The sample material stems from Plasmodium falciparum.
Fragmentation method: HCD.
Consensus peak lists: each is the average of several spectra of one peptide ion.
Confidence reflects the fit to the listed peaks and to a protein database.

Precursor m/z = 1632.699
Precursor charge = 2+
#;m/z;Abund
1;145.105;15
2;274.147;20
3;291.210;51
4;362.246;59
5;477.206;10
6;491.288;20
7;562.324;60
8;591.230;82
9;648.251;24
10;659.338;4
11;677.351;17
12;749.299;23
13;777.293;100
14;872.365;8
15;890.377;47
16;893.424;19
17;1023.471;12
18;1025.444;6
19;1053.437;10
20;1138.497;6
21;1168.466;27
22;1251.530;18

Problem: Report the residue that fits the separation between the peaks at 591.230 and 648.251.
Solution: The step is 57.021; glycine (G) has residue mass 57.021 and matches it.

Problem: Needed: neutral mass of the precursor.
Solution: The m/z less the proton mass (1.00728), all multiplied by 2, is 3263.383 Da.

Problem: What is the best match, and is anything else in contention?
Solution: (+144.10)-ESDDGELYDENSDLSTVNDESEDAEAK(+144.10) - confident

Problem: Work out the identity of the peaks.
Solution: y1 = 291.21, y2 = 362.25, y3 = 491.29, y4 = 562.32, y5 = 677.35, y7 = 893.42, y10 = 1251.53, b1 = 274.15, b4 = 591.23, b5 = 648.25, b6 = 777.29, b7 = 890.38, b8 = 1053.44, b9 = 1168.47, y5-H2O = 659.34, b7-H2O = 872.37, a6 = 749.30, a8 = 1025.44, intact tag = 145.11

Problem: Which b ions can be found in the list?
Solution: b1, b4, b5, b6, b7, b8 and b9.